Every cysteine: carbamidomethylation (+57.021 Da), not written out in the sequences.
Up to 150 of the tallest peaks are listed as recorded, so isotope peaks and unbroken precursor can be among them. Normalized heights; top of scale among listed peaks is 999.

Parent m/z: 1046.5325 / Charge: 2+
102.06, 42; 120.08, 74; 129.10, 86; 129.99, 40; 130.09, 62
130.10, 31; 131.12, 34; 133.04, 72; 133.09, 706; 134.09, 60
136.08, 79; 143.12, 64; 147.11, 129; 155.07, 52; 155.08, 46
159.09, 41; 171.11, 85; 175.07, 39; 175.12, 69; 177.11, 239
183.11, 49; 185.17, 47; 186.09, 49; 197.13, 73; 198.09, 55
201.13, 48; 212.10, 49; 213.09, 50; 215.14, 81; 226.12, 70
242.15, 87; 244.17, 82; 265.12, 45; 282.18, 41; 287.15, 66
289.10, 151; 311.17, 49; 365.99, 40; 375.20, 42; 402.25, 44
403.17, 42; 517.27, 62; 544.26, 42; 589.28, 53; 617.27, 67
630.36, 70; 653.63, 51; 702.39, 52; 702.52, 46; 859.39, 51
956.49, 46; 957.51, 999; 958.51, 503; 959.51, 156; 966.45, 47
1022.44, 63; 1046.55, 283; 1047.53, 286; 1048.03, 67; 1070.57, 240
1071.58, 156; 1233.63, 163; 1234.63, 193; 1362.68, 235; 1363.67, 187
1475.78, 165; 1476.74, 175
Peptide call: VAASCGAIQ[+0.9840]YIPTELDQVR
Est. probability: 99%
Modified residues: deamidation on Q9
Molecular formula: C90H146N24O31S
Mass error: +9.5 ppm
Assignments: y1 at 175.12, y3 at 402.25, y4 at 517.27, y5 at 630.36, y8 at 957.51, y9 at 1070.57, y10 at 1233.63, y11 at 1362.68, y12 at 1475.78, b2 at 171.11, b3 at 242.15, b7 at 617.27, b9 at 859.39, b10 at 1022.44, b4-H2O at 311.17, a2 at 143.12, a7 at 589.28, internal-CGA at 289.10, imm E at 102.06, imm C(cam) at 133.04, imm Y at 136.08, y8 isotope at 958.51, y9 isotope at 1071.58, y10 isotope at 1234.63, y11 isotope at 1363.67

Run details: The sample was sourced from Homo sapiens. Experimental condition: method: Q Exactive, LC-MS/MS. The enzyme used for digestion was trypsin. Note that fragmentation was by HCD.